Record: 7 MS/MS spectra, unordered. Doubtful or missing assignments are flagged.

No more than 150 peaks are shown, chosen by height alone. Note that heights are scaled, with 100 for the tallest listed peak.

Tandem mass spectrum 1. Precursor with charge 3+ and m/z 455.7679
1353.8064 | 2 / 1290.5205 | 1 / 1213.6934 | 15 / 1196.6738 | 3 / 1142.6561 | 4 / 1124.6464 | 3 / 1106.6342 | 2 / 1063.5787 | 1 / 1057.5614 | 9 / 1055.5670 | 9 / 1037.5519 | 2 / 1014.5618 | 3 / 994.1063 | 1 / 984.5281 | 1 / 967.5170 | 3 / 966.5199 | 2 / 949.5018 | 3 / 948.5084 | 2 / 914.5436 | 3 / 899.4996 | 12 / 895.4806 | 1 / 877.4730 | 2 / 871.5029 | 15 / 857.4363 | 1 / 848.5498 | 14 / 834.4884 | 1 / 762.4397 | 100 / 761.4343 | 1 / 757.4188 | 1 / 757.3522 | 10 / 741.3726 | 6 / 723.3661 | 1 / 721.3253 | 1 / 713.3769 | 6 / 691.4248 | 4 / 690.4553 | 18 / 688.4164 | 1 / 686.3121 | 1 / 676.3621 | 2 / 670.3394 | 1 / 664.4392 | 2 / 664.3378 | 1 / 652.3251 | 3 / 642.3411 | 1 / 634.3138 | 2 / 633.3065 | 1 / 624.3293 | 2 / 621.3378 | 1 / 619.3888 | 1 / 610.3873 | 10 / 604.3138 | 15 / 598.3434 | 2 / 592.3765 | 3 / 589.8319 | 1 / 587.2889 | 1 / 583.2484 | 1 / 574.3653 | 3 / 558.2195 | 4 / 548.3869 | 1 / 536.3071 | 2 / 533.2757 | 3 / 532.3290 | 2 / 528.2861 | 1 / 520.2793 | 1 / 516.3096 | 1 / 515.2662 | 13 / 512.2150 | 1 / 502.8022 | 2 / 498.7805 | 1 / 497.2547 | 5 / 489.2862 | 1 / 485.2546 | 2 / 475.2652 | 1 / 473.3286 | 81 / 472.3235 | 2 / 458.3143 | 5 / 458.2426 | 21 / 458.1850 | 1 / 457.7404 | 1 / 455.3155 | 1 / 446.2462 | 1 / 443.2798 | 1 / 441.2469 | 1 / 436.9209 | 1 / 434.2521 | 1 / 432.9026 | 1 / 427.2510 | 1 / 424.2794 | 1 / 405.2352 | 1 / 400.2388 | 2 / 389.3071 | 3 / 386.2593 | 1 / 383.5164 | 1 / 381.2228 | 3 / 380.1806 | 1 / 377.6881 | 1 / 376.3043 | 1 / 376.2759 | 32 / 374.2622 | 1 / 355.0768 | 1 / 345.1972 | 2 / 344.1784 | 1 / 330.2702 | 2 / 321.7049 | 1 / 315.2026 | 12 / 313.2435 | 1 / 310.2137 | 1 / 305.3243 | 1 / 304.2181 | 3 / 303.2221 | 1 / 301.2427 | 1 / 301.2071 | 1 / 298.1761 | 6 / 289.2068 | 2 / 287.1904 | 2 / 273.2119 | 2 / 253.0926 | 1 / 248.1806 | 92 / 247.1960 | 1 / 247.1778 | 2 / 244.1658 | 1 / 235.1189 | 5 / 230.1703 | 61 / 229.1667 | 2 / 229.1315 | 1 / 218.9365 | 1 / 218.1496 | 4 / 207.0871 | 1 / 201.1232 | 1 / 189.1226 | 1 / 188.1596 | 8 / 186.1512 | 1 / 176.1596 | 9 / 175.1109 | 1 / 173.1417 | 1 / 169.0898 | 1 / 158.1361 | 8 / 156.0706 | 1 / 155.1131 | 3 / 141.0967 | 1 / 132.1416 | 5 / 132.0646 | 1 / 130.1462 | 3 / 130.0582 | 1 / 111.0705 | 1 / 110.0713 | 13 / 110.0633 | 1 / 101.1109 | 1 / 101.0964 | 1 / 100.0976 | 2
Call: no peptide assigned

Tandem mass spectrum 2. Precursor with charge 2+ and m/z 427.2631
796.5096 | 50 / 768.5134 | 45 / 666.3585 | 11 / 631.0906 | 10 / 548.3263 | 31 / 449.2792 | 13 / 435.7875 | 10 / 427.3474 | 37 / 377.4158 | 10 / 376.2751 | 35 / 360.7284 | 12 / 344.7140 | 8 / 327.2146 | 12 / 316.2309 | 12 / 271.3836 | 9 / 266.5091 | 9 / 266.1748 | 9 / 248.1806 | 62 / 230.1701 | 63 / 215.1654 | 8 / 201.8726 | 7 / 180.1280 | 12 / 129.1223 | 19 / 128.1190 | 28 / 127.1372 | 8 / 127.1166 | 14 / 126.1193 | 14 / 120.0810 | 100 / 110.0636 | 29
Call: no confident match

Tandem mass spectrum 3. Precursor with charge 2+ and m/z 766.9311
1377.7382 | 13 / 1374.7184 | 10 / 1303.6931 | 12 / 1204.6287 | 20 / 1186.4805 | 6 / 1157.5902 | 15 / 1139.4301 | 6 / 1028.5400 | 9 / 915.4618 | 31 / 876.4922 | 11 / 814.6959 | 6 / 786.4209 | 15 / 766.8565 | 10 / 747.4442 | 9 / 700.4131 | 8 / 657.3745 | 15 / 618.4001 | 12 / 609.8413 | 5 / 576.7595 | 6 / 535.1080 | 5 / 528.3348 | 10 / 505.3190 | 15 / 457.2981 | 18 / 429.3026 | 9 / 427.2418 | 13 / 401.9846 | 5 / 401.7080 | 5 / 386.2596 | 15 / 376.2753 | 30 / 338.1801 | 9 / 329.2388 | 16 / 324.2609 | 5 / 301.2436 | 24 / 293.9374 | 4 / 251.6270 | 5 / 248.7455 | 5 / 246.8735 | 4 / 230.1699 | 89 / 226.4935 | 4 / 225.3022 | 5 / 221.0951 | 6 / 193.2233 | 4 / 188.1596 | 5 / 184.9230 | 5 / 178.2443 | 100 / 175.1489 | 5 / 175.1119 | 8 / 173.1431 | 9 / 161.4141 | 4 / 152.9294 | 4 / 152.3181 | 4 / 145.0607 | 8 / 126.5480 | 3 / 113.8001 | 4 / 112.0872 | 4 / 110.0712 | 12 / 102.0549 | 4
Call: [TMT6plex]-K[Acetyl]QEEEEIK[TMT6plex]
Confidence in the match: possible
Next best: [TMT6plex]-K[Acetyl]QEEEIEK[TMT6plex] - unlikely
The peaks leave doubt about the order of one residue pair.
Fragment annotation for the leading candidate: 102.0549 = immonium E, 230.1699 = intact tag, 376.2753 = y1, 528.3348 = b2, 618.4001 = y3, 657.3745 = b3, 747.4442 = y4, 786.4209 = b4, 876.4922 = y5, 915.4618 = b5, 1157.5902 = b7

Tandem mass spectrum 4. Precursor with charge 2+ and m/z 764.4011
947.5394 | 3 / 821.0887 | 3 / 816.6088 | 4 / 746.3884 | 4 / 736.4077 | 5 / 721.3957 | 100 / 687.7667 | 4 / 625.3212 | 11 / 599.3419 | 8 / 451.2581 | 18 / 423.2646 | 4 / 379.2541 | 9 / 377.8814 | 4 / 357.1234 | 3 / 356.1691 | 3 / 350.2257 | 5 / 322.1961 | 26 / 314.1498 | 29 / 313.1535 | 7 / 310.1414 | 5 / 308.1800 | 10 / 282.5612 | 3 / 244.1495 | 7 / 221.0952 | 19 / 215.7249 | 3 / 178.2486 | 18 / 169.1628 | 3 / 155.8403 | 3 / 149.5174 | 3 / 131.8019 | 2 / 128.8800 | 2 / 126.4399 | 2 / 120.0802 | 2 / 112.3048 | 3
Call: not identified

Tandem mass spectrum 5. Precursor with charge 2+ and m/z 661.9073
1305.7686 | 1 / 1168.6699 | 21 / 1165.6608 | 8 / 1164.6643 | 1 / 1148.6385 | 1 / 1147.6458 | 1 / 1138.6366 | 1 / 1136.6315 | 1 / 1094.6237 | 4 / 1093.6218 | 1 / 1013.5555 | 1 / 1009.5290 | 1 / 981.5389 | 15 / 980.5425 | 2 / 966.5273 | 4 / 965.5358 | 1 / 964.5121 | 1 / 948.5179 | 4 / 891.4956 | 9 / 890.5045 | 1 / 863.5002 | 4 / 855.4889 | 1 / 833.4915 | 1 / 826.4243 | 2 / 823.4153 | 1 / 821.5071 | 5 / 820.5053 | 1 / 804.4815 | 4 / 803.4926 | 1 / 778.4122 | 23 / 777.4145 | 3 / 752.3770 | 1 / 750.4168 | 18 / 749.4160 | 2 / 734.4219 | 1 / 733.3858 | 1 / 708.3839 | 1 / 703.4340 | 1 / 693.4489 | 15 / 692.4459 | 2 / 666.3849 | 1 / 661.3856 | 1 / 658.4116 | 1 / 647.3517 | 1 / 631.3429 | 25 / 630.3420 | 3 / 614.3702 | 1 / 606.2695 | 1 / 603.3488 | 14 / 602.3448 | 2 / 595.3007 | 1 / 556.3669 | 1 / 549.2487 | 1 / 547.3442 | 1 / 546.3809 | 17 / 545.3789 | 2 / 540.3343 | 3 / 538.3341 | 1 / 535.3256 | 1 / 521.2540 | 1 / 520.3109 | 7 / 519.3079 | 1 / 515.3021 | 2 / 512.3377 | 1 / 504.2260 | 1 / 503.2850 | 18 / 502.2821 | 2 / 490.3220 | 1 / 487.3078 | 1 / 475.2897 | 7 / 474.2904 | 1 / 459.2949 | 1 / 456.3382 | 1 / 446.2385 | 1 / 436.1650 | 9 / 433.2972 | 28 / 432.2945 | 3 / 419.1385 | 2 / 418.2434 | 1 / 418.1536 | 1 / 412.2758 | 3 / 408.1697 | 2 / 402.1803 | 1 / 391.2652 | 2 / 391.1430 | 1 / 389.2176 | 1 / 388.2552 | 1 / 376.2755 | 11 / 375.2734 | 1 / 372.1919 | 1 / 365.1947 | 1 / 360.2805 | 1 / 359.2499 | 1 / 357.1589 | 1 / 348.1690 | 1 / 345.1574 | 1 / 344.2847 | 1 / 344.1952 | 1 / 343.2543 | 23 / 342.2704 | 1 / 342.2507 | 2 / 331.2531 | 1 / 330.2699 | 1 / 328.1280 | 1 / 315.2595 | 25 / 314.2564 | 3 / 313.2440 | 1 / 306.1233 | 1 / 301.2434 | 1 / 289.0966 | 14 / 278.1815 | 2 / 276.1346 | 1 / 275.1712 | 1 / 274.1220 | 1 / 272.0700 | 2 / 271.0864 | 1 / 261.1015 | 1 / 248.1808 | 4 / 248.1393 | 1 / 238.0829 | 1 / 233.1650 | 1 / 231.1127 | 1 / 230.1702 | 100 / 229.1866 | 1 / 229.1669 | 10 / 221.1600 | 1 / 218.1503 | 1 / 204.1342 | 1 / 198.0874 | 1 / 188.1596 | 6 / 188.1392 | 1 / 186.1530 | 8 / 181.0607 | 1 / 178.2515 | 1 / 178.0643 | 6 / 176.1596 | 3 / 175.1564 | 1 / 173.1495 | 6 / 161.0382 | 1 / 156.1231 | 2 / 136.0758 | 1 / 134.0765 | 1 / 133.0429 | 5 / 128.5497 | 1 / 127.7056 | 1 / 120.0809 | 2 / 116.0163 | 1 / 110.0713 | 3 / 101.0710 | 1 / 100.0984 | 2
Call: no confident match

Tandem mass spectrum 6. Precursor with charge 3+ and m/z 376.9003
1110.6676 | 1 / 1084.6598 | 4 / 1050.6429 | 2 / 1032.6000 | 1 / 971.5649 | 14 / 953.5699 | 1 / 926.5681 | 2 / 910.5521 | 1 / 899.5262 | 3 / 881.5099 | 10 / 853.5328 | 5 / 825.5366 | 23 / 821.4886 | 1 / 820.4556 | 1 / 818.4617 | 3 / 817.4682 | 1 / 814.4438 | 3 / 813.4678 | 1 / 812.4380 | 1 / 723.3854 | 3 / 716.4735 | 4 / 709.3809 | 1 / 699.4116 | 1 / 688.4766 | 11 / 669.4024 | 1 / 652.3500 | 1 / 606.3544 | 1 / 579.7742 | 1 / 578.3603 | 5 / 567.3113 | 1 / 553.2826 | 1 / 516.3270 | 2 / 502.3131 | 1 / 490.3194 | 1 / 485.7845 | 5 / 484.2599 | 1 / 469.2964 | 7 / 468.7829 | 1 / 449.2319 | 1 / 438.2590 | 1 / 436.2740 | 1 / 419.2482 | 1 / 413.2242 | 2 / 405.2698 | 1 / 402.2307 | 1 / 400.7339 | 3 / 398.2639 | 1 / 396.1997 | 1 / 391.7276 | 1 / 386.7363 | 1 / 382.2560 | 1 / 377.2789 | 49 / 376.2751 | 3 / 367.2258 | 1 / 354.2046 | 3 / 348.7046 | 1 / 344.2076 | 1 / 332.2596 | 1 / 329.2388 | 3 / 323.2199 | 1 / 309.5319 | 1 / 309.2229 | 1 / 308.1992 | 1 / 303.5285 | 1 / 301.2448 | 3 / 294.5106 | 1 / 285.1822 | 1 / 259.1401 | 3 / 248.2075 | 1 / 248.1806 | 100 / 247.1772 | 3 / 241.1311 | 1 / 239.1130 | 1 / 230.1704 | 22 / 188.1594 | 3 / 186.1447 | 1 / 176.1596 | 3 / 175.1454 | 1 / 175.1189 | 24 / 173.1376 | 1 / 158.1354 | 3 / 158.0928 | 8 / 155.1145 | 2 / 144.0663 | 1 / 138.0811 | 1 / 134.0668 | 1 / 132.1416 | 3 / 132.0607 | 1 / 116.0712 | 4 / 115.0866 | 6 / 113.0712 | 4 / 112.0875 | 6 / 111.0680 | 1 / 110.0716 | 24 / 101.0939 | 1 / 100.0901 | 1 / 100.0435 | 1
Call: no confident match

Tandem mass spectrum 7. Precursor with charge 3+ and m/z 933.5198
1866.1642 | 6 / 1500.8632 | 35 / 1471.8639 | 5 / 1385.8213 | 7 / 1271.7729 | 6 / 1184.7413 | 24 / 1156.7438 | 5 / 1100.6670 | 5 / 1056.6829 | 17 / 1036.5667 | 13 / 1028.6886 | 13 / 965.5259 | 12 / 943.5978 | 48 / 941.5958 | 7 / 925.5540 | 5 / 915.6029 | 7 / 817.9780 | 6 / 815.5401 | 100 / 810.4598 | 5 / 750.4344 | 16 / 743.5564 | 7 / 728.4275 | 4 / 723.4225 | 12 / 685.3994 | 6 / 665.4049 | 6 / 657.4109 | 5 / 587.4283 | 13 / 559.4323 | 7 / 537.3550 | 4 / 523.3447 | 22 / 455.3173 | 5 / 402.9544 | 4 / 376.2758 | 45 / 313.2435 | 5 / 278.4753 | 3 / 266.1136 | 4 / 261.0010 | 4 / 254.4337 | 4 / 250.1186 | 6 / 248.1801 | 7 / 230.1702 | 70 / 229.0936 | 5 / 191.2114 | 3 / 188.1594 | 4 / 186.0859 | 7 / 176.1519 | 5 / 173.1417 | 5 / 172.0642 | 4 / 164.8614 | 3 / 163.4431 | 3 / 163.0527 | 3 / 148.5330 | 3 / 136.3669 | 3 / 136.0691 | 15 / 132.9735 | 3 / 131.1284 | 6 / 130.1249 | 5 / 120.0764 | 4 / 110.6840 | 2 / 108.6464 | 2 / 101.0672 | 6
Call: no confident match

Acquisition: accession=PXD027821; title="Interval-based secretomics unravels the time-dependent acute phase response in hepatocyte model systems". Species: Homo sapiens. Enzyme used for proteolysis: trypsin. Instrument used: Q Exactive.